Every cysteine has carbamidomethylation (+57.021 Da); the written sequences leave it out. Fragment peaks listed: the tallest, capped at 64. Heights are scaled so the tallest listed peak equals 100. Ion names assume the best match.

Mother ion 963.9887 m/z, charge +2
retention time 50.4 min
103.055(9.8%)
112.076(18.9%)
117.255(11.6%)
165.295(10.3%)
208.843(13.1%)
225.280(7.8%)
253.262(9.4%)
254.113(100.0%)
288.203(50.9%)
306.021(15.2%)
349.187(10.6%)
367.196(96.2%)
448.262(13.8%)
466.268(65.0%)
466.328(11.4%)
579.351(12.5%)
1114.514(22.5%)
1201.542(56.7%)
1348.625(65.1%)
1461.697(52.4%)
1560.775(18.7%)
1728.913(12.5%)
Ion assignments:
112.076 a1
254.113 b2
349.187 b3-H2O
367.196 b3
448.262 b4-H2O
466.268 b4
579.351 b5
1114.514 y10
1201.542 y11
1348.625 y12
1461.697 y13
1560.775 y14
Proposed sequence: (+42.01)-PNIVLFSGSSHQDLSQR
Estimated confidence: strong, 90%
Molecular formula: C83H131N25O28
Error: +1.7 ppm
Bond coverage: 6 of 16
Source protein: Ribose-phosphate pyrophosphokinase 2 (PRPS2, P11908)
Position in protein: 2-18
Species: Homo sapiens
Residues the ladder does not order: P1-N2, G8-R17

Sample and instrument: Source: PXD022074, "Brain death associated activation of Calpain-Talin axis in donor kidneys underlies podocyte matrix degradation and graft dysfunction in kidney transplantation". Sample: Homo sapiens. Conditions of this sample: run type: fraction series; material: kidney cortex biopsy, pooled; fraction: gel slice 16. The digest was prepared with trypsin. Acquisition instrument: Q Exactive HF.